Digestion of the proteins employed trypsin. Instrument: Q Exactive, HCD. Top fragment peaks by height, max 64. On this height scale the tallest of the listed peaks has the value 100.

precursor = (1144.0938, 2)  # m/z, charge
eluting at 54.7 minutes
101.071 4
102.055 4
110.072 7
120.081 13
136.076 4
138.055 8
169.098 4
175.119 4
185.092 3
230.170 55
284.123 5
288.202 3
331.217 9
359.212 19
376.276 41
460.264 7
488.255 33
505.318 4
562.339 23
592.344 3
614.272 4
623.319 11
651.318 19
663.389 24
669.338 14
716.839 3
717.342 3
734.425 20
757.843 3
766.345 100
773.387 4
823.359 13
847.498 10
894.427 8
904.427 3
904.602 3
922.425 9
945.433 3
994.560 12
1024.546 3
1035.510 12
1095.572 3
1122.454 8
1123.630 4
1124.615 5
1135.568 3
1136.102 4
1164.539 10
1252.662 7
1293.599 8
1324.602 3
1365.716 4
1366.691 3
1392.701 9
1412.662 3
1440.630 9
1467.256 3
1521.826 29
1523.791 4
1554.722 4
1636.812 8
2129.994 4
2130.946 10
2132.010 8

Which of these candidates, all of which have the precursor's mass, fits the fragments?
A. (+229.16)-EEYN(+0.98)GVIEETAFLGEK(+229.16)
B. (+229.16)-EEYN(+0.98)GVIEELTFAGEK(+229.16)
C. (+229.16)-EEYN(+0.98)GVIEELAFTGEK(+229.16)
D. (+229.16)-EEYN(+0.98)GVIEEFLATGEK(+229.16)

(+229.16)-EEYN(+0.98)GVIEEFLATGEK(+229.16), candidate D.

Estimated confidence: 0.99
Ion assignments:
102.06: Imm-E
120.08: Imm-F
136.08: Imm-Y
230.17: intact tag
331.22: a1+
359.21: b1+
376.28: y1+
460.26: a2+
488.26: b2+
505.32: y2+
562.34: y3+
623.32: a3+
651.32: b3+
663.39: y4+
734.43: y5+
766.35: b4+
823.36: b5+
847.50: y6+
904.43: b6-H2O+
922.43: b6+
994.56: y7+
1035.51: b7+
1123.63: y8+
1135.57: p-NH3++
1164.54: b8+
1252.66: y9+
1293.60: b9+
1521.83: y12+